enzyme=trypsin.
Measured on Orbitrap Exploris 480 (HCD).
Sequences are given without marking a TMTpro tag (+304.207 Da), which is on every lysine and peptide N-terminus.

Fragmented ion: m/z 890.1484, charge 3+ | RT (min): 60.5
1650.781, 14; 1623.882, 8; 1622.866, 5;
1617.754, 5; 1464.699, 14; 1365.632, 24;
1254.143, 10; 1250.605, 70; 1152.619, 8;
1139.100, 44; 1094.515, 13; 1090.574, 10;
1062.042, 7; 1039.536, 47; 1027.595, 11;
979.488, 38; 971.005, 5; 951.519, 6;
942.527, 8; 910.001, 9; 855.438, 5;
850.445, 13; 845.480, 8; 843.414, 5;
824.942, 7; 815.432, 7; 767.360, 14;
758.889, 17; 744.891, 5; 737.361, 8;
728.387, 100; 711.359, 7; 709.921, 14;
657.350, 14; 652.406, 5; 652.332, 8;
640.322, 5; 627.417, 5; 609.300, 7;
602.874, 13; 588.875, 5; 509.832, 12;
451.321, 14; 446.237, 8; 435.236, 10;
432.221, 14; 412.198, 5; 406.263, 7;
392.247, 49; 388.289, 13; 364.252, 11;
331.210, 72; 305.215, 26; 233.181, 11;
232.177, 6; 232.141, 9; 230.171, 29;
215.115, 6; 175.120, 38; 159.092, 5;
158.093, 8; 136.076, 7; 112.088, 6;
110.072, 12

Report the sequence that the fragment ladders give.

The precursor, m/z 890.1484 with charge state 3+, has neutral mass 2667.423 Da.

y series, C-terminal residue first, counted from water plus a proton (19.018):
y1 175.120: +156.102 = R
y2 232.141: +57.021 = G
y3 331.210: +99.069 = V
y4 446.237: +115.027 = D
y5 609.300: +163.063 = Y
y6 737.361: +128.061 = Q
y7 850.445: +113.084 = L/I
y8 979.488: +129.043 = E
y9 1094.515: +115.027 = D
y? 1250.605: +156.090 = perhaps R, or G + V (order unknown)
y? 1365.632: +115.027 = D
y? 1464.699: +99.067 = V
y? 1650.781: +186.082 = W
How far from the last y ion to MH+? 1017.65 = a gap that this step does not resolve

Putting the steps together: [1017.65 Da]WVD[156.090 Da]DELQYDVGR. This is not a full sequence. L = Leu or Ile.

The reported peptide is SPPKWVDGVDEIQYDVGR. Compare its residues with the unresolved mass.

[TMTpro]-SPPK[TMTpro] weighs 1017.647, for the gap of 1017.65.
GV weighs 156.090, for the gap of 156.090.
Its calculated mass is 2667.415 Da, and the precursor gives 2667.423.

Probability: 99%
Annotation: 112.088: R-NH3 immonium, 136.076: Y immonium, 158.093: y1-NH3+, 159.092: W immonium, 175.120: y1+, 215.115: y2-NH3+, 232.141: y2+, 305.215: whole tag, 331.210: y3+, 364.252: a1+, 392.247: b1+, 446.237: y4+, 509.832: b4++, 602.874: b5++, 609.300: y5+, 627.417: int PPK, 652.406: b6++, 709.921: b7++, 737.361: y6+, 845.480: b10++, 850.445: y7+, 910.001: b11++, 979.488: y8+, 1027.595: int PPKWVD, 1090.574: y16++, 1094.515: y9+, 1139.100: y17++, 1250.605: y11+, 1365.632: y12+, 1464.699: y13+, 1650.781: y14+